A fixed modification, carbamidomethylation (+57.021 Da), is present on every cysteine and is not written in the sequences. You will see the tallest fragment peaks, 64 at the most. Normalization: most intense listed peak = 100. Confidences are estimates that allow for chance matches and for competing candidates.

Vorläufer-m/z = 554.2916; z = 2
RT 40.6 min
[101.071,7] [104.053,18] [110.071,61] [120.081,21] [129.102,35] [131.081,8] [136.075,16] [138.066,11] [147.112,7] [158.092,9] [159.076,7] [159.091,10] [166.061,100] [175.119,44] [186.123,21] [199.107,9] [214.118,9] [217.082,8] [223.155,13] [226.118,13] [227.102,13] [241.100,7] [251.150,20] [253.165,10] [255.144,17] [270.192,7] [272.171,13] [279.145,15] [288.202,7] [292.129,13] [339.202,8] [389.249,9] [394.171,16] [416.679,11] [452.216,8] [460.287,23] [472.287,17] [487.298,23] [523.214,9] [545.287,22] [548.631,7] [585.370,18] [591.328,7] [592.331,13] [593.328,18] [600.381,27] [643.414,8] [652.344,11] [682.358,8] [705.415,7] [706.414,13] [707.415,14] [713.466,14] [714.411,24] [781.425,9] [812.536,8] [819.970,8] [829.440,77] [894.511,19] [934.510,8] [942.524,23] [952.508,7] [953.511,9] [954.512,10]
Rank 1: [Formyl]-HIDELSLPR (90%)
Elemental formula: C48H78N14O16 | Monoisotopic mass: 1106.5720 Da | Cleavages seen: 7 of 8 | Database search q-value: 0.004 | Observed mass: 1106.569 Da | Residues the ladder does not order: S6-L7
Labelled peaks: {"b1": 166.061, "y7": 829.440, "imm H": 110.071, "y1": 175.119, "y6": 714.411, "y8": 942.524, "prec-H2O++": 545.287, "a2": 251.150, "y5": 585.370, "y4": 472.287, "y2-NH3": 255.144, "b3": 394.171, "b2": 279.145, "y2": 272.171, "a1": 138.066, "y1-NH3": 158.092, "b4": 523.214}

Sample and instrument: Digestion: trypsin. MS used: Q Exactive HF-X.